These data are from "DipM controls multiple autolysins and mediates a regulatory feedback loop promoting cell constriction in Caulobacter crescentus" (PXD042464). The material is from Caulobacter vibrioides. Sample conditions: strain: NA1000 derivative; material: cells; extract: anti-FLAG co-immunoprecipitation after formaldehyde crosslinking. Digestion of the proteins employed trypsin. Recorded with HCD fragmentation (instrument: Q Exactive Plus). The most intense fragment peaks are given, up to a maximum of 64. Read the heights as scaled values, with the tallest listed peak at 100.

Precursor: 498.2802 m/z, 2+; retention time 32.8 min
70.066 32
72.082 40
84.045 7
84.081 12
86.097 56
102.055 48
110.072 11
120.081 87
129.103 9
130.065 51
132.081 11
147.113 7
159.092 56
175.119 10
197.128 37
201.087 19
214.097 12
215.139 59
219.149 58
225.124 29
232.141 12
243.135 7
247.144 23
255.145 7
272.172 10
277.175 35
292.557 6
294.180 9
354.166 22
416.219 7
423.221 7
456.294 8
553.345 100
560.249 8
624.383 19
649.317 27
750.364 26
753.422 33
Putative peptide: ELEAPALPR - firm, 99%
Mods: none
Calculated mass: 994.5447 Da
Error: +1.1 ppm
Matched intensity: 49%
Bond coverage: 6 of 8
From protein: Lipoprotein (CCNA_02747, A0A0H3CD03)
Position in protein: 182-190
Taxon: Caulobacter vibrioides
Neutral mass: 994.546 Da
Order not fixed by the main ion series: E1-L2, A6-L7
Labelled peaks: [(70.066, "imm(P)"), (84.045, "imm(E-H2O)"), (86.097, "imm(L/I)"), (102.055, "a(1)"), (175.119, "y(1)"), (201.087, "EA internal"), (215.139, "a(2)"), (225.124, "b(2)-H2O"), (243.135, "b(2)"), (255.145, "y(2)-NH3"), (272.172, "y(2)"), (277.175, "y(5)^2"), (354.166, "b(3)-H2O"), (456.294, "y(4)"), (553.345, "y(5)"), (624.383, "y(6)"), (753.422, "y(7)")]